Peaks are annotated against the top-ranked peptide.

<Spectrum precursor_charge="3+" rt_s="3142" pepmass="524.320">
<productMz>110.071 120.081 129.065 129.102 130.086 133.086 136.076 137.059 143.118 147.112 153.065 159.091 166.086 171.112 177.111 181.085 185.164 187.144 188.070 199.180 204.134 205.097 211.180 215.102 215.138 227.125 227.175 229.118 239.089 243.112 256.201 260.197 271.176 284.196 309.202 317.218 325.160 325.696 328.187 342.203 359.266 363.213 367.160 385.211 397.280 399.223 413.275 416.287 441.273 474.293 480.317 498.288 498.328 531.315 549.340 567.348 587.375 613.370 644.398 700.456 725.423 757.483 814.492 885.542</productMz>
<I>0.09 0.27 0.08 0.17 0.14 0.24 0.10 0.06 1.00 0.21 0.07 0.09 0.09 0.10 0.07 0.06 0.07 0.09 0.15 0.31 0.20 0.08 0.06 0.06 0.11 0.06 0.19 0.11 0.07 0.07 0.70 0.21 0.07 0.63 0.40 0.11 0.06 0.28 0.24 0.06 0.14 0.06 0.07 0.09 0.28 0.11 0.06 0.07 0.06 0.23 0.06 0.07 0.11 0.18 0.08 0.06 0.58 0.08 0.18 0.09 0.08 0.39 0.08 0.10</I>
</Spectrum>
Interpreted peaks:
y1 +K	147.112
y2 +I	260.197
y3 +V	359.266
y4 +D	474.293
y5 +I	587.375
y6 +I	700.456
y7 +G	757.483
y9 +GA	885.542
b1 +(+57.02)-L	171.112
b2 +L	284.196
b3 +L	397.280
b4 +T	498.328
y1-H2O	129.102
y1-NH3	130.086
b4-H2O	480.317
b5-H2O	567.348
b7-H2O	725.423
a1	143.118
a2	256.201
internal GA	129.065
internal LT-CO	187.144
internal LL-CO	199.180
internal DV	215.102
internal LT	215.138
internal LL	227.175
internal ID	229.118
internal IDV	328.187
internal IID	342.203
internal GIID	399.223
internal IIDV	441.273
Best match: (+57.02)-LLLTSTGAGIIDVIK (prob. 85%)
Modifications: carbamidomethylation on the N-terminus
Elemental formula: C71H127N17O22
Explained intensity: 64%
Bonds covered: 12 of 14
Neutral mass: 1569.938 Da
Order taken from the database: S5-T6, G7-A8

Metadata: Enzymatic digestion was performed using trypsin. For these spectra the fragmentation method was HCD.